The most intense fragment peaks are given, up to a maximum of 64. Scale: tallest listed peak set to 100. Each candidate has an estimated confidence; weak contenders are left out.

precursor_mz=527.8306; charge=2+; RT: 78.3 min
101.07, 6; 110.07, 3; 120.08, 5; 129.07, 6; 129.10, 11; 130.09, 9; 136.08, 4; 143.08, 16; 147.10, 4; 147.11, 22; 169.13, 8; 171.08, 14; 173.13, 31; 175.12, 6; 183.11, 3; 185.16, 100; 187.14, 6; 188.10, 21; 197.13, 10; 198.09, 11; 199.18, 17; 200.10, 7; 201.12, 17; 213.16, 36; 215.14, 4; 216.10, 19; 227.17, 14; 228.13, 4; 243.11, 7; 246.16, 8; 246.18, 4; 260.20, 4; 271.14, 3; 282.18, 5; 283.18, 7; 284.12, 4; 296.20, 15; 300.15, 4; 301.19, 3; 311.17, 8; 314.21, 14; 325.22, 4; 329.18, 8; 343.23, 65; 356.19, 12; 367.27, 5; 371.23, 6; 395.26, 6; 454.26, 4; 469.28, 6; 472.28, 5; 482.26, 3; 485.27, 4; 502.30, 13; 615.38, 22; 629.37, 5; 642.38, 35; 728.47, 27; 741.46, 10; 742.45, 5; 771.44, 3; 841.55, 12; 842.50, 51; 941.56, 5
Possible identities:
1) LVTVLGEPVK, probability 99%
Modifications: none; Calculated mass: 1053.6434 Da; Intensity explained: 59%; From protein: Dynein axonemal heavy chain 7 (CHLRE_05g244250v5, A0A2K3DSC5); Position in protein: 3227-3236; Protein's organism: Chlamydomonas reinhardtii; Precursor neutral mass: 1053.647 Da; Order not shown by the fragments: L5-G6
Fragment matches:
101.07, 6 (none); 110.07, 3 (none); 120.08, 5 (none); 129.07, 6 (none); 129.10, 11 (y1-H2O+); 130.09, 9 (y1-NH3+); 136.08, 4 (none); 143.08, 16 (none); 147.10, 4 (none); 147.11, 22 (y1+); 169.13, 8 (int(PV-CO)); 171.08, 14 (none); 173.13, 31 (int(VT-CO)); 175.12, 6 (none); 183.11, 3 (int(VT-H2O)); 185.16, 100 (a2+); 187.14, 6 (none); 188.10, 21 (none); 197.13, 10 (int(PV)); 198.09, 11 (none); 199.18, 17 (none); 200.10, 7 (none); 201.12, 17 (int(VT)); 213.16, 36 (b2+); 215.14, 4 (none); 216.10, 19 (none); 227.17, 14 (none); 228.13, 4 (none); 243.11, 7 (none); 246.16, 8 (none); 246.18, 4 (y2+); 260.20, 4 (none); 271.14, 3 (none); 282.18, 5 (none); 283.18, 7 (none); 284.12, 4 (int(GEP)); 296.20, 15 (b3-H2O+); 300.15, 4 (int(LGE)); 301.19, 3 (none); 311.17, 8 (none); 314.21, 14 (b3+); 325.22, 4 (y3-H2O+); 329.18, 8 (none); 343.23, 65 (y3+); 356.19, 12 (none); 367.27, 5 (none); 371.23, 6 (y7++); 395.26, 6 (b4-H2O+); 454.26, 4 (y4-H2O+); 469.28, 6 (none); 472.28, 5 (y4+); 482.26, 3 (none); 485.27, 4 (none); 502.30, 13 (none); 615.38, 22 (none); 629.37, 5 (none); 642.38, 35 (y6+); 728.47, 27 (none); 741.46, 10 (y7+); 742.45, 5 (none); 771.44, 3 (none); 841.55, 12 (none); 842.50, 51 (y8+); 941.56, 5 (y9+)

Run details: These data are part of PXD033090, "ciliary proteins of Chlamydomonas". The sample is from Chlamydomonas reinhardtii. The sample: strain: 21gr (CC-1690, mt+); genotype: wild type; material: cilia. The enzyme used for digestion was trypsin. How were the spectra acquired? On Q Exactive HF, using HCD.